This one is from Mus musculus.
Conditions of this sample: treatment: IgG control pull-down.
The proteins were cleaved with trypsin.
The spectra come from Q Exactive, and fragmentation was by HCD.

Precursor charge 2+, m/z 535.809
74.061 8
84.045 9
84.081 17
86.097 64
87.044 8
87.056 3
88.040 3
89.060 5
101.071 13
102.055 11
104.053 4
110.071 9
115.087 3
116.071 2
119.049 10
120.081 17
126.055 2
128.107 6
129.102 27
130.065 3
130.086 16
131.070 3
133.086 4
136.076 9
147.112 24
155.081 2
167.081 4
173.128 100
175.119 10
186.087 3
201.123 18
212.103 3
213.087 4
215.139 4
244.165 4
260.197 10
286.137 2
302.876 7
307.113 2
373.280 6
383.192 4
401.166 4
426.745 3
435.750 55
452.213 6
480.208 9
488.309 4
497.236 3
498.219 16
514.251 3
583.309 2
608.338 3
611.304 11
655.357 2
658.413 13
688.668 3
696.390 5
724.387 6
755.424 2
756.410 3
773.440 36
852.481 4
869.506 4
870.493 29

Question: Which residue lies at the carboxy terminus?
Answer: Lysine, symbol K.

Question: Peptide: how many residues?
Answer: It has 10 residues.

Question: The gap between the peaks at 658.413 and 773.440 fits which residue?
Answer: The gap comes to 115.027. The residue that fits is asparagine (N) with deamidation, residue mass 115.027.

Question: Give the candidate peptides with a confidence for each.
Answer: {"TVPN(deam)GLDILK": "99%"}

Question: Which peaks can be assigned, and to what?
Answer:
  74.06 a1
  84.08 imm. K-NH3
  86.10 imm. L/I
  88.04 imm. D
  129.10 y1-H2O
  130.09 y1-NH3
  147.11 y1
  173.13 a2
  201.12 b2
  213.09 internal PN(deam)
  260.20 y2
  286.14 internal N(deam)GL
  373.28 y3
  383.19 internal PN(deam)GL
  401.17 internal N(deam)GLD
  426.75 y8-H2O^2+
  435.75 y8^2+
  452.21 b5-H2O
  488.31 y4
  498.22 internal PN(deam)GLD
  583.31 b6
  611.30 internal PN(deam)GLDI
  658.41 y6
  755.42 y7-H2O
  756.41 y7-NH3
  773.44 y7
  852.48 y8-H2O
  870.49 y8

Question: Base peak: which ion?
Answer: The ion at m/z 173.128 is a2, corresponding to the first 2 residues (TV), charge 1+, minus CO.

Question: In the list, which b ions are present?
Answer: b2 and b6.